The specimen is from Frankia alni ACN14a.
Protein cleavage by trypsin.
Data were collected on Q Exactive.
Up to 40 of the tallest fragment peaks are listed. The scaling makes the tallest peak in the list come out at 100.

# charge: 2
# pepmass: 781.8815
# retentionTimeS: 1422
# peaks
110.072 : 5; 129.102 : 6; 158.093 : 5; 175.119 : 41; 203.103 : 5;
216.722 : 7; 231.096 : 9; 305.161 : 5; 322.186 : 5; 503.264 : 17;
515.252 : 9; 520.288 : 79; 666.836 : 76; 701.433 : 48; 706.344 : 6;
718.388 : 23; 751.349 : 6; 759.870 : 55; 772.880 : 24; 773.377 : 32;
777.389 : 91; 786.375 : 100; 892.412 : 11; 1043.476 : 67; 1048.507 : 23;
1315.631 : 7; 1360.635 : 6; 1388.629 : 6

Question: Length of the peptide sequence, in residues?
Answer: Number of residues: 15.

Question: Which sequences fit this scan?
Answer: TEAGRGVDAGEPTFR - 0.99

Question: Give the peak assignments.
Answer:
y1-NH3+	158.093
y1+	175.119
a2+	203.103
b2+	231.096
y2-NH3+	305.161
y2+	322.186
y4-NH3+	503.264
b5+	515.252
y4+	520.288
y13++	666.836
y6+	706.344
prec-H2O++	772.880
prec-NH3++	773.377
y7+	777.389
b8+	786.375
y8+	892.412
b11+	1043.476
y10+	1048.507
y13-NH3+	1315.631
b14+	1388.629

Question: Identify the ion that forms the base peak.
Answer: m/z 786.375 corresponds to b8+, i.e. the first 8 residues (TEAGRGVD), charge 1+.

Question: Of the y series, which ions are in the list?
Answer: y1, y2, y4, y6, y7, y8, y10 and y13.

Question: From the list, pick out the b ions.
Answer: b2, b5, b8, b11 and b14.

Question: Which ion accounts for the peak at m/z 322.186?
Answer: The ion observed at m/z 322.186 is y2+. It represents the last 2 residues (FR), charge 1+.